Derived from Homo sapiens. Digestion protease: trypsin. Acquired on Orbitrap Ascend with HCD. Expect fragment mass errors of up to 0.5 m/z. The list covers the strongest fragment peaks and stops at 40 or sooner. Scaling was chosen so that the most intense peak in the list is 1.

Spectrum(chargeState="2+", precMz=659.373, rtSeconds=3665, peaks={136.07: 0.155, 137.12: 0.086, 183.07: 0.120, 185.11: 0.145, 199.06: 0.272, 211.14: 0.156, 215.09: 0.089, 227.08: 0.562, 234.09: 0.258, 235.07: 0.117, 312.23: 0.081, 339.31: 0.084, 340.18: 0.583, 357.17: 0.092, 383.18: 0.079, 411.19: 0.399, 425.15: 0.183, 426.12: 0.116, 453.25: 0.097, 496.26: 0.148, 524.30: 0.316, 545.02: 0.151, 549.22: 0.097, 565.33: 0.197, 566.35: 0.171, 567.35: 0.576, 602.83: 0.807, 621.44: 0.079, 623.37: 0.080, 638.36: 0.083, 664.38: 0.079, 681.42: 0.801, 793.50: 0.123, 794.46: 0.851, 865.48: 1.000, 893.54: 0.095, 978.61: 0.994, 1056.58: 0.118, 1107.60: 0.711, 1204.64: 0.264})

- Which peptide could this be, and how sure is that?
  IPELAINPLGDR(+10.01), 0.99

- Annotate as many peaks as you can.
  * 185.11 = y1
* 357.17 = y3
* 567.35 = y5
* 681.42 = y6
* 794.46 = y7
* 865.48 = y8
* 978.61 = y9
* 1107.60 = y10
* 1204.64 = y11
* 602.83 = y11 2+
* 211.14 = b2
* 340.18 = b3
* 453.25 = b4
* 524.30 = b5
* 549.22 = y5-H2O
* 664.38 = y6-NH3
* 183.07 = a2
* 312.23 = a3
* 496.26 = a5

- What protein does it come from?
  Calcineurin B homologous protein 1 (CHP1, Q99653), residues 54 to 65.

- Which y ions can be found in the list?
  y1, y3, y5, y6, y7, y8, y9, y10 and y11.